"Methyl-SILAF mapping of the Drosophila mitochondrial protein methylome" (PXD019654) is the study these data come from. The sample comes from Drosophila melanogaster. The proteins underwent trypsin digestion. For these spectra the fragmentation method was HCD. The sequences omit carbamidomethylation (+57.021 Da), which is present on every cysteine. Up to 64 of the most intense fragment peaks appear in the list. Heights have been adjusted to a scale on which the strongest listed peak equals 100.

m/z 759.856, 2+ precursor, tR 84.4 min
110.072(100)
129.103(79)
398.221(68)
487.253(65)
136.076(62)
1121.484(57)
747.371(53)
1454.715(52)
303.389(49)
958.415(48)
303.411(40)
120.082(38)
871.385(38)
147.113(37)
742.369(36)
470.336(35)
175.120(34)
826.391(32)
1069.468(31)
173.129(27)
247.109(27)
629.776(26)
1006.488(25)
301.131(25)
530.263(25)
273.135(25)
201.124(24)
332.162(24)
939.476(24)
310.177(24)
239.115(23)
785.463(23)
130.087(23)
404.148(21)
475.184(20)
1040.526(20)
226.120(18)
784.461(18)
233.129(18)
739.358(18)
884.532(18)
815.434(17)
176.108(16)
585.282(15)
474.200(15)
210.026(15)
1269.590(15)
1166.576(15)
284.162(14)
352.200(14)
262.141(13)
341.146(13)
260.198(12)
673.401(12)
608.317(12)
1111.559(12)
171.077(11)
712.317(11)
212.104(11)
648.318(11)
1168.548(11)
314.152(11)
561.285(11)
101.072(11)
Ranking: {"FLHYSPEDGYYK": "99%"}
Elemental formula: C73H95N15O21; Intensity explained: 37%; Bond coverage: 7 of 11; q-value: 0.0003; From protein: Luciferin 4-monooxygenase (pdgy, Q9VXZ8); Residues: 52-63; Taxon: Drosophila melanogaster; Order not shown by the fragments: F1-L2, P6-D8, G9-Y10
Fragment ions: 147.113 is y1+; 310.177 is y2+; 530.263 is y4+; 871.385 is y7+; 958.415 is y8+; 1121.484 is y9+; 629.776 is y10++; 398.221 is b3+; 561.285 is b4+; 648.318 is b5+; 129.103 is y1-H2O+; 130.087 is y1-NH3+; 110.072 is imm(H); 120.082 is imm(F); 136.076 is imm(Y)